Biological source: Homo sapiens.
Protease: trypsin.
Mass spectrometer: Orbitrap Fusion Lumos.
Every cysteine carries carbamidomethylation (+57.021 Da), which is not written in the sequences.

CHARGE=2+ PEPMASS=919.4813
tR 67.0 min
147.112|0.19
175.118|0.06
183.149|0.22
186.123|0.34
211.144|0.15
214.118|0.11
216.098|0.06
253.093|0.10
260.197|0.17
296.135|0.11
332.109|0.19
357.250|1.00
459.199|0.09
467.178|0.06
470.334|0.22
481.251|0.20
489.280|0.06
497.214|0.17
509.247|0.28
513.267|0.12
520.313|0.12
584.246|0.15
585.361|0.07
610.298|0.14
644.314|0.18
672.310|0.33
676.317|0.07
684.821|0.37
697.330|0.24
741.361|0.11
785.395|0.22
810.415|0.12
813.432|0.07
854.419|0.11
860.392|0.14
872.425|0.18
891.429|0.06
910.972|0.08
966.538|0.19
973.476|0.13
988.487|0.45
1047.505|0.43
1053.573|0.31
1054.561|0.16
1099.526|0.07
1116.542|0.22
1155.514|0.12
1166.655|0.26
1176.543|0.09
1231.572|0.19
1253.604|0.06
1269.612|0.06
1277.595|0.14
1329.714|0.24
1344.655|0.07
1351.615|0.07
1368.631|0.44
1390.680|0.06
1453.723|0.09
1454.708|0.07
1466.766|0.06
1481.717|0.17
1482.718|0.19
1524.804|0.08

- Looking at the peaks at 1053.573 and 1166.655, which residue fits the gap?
  Peak-to-peak difference 113.082; matches leucine or isoleucine (L/I), residue mass 113.084.

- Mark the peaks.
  [(147.112, "y1 +K"), (260.197, "y2 +L"), (357.250, "y3 +P"), (470.334, "y4 +I"), (585.361, "y5 +D"), (966.538, "y8 +PFH"), (1053.573, "y9 +S"), (1166.655, "y10 +I"), (1329.714, "y11 +Y"), (1466.766, "y12 +H"), (214.118, "b2 +NV"), (509.247, "b5 +TGH"), (672.310, "b6 +Y"), (785.395, "b7 +I"), (872.425, "b8 +S"), (1116.542, "b10 +PF"), (1253.604, "b11 +H"), (1368.631, "b12 +D"), (684.821, "b12++"), (1481.717, "b13 +I"), (741.361, "b13++"), (854.419, "b8-H2O"), (1099.526, "b10-NH3"), (1351.615, "b12-NH3"), (186.123, "a2"), (481.251, "a5"), (644.314, "a6"), (1453.723, "a13"), (910.972, "parent-NH3++"), (183.149, "internal-IP-CO"), (211.144, "internal-IP"), (253.093, "internal-HD"), (296.135, "internal-TGH"), (459.199, "internal-TGHY"), (497.214, "internal-PFHD"), (610.298, "internal-PFHDI"), (1482.718, "b13 iso1")]

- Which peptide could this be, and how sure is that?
  NVTGHYISPFHDIPLK
Conf.: near certain, 99%
Close rivals: nothing close
Further peaks fit a co-eluting peptide: TDDYLDQPCLETVNR (2+), giving y1 175.118, b3 332.109, y4 489.280, y7 891.429, y8 988.487, y10 1231.572, y11 1344.655